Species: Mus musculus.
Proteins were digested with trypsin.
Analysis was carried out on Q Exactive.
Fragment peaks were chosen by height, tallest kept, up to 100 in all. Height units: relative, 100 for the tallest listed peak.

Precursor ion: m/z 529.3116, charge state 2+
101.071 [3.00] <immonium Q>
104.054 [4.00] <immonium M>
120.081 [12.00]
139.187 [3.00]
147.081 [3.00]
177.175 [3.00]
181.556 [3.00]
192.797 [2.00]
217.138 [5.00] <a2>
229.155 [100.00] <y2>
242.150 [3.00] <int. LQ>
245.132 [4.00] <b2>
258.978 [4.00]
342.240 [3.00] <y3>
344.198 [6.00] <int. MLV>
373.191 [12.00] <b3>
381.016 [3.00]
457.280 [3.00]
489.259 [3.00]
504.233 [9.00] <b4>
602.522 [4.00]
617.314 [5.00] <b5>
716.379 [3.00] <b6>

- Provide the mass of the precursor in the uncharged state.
  First m/z − 1.00728, then × 2: 1056.609 Da.

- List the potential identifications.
  * MLQMLVLPL (0.99)

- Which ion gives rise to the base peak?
  m/z 229.155 is assigned as y2, that is, the last 2 residues (PL), charge 1+.

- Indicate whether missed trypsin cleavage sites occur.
  No missed cleavages.

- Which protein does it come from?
  Excitatory amino acid transporter 4 (Slc1a6, O35544), residues 96 to 104 (not unique: other genes encoding it, 1).

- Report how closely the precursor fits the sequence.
  The mass error is +1.0 ppm, as the calculated m/z is 529.3110.